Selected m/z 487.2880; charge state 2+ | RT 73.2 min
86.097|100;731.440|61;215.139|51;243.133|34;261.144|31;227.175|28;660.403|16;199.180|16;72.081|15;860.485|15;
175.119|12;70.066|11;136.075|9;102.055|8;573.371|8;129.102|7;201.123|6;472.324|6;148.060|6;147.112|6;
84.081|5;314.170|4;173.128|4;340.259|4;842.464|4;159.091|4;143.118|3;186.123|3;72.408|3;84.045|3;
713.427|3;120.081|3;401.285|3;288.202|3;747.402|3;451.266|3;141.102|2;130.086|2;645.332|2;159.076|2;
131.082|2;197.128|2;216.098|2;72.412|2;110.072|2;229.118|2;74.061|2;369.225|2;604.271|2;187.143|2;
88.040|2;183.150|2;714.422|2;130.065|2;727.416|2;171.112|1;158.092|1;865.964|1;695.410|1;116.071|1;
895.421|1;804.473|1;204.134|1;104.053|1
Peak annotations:
175.119 y1
288.202 y2
401.285 y3
472.324 y4
573.371 y5
660.403 y6
731.440 y7
860.485 y8
243.133 b2
314.170 b3
158.092 y1-17
713.427 y7-18
842.464 y8-18
215.139 a2
131.082 internal-AS-28
159.076 internal-AS
199.180 internal-LL-28
227.175 internal-LL
74.061 imm. T
84.045 imm. E-18
86.097 imm. L/I
102.055 imm. E
Peptide call: LEASTALLR (99%)
Cleavages seen: 8 of 8 | Neutral mass: 972.561 Da | Residues the ladder does not order: none

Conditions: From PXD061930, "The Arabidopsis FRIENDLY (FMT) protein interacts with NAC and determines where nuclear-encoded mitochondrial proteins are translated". The analysed material came from Arabidopsis thaliana. Seedlings grown 8 days in liquid medium, labelled 6 h with 100 µM biotin (optionally 1 h cycloheximide pre-treatment); streptavidin purification of biotinylated proteins, on-bead trypsin digestion; EASY-nLC 1000 with Q Exactive Plus. Sample details: material: seedlings; time: 8 days growth, 6 h biotin labelling; medium: liquid medium; extract: streptavidin-purified biotinylated proteins, on-bead trypsin digest. Proteolysis: trypsin. The instrument was Q Exactive Plus.